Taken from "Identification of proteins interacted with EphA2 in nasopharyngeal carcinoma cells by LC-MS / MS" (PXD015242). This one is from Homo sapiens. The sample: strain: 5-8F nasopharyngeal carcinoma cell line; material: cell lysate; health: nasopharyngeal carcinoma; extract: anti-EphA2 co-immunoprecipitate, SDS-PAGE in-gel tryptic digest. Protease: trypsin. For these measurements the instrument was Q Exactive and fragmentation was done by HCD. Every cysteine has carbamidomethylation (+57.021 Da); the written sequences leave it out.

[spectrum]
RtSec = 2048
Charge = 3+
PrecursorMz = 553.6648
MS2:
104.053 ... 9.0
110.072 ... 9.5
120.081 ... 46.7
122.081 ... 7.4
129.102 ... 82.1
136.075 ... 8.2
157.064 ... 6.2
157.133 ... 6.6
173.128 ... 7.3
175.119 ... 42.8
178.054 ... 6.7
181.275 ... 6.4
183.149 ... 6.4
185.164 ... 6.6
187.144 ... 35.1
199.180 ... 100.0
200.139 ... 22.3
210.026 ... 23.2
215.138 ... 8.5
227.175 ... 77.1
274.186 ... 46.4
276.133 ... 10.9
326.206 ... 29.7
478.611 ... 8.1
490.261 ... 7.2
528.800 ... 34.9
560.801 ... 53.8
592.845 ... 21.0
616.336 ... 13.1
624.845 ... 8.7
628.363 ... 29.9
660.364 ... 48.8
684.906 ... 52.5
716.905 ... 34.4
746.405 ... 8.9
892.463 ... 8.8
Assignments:
mz,ion
175.119,y1
274.186,y2
560.801,y9 2+
624.845,y10 2+
660.364,y11 2+
716.905,y12 2+
227.175,b2
528.800,y9-CH4SO 2+
592.845,y10-CH4SO 2+
616.336,y10-NH3 2+
628.363,y11-CH4SO 2+
684.906,y12-CH4SO 2+
199.180,a2
200.139,internal AK
104.053,imm. M
120.081,imm. F
First choice: ILIAKPIM(ox)FRGEVR (confidence 90%)
Formula: C76H131N21O18S | Error: +1.4 ppm | Share of listed intensity explained: 69% | Source protein: Ras GTPase-activating protein-binding protein 2 (G3BP2, Q9UN86) | Position in protein: 388-401 | Neutral mass: 1657.973 Da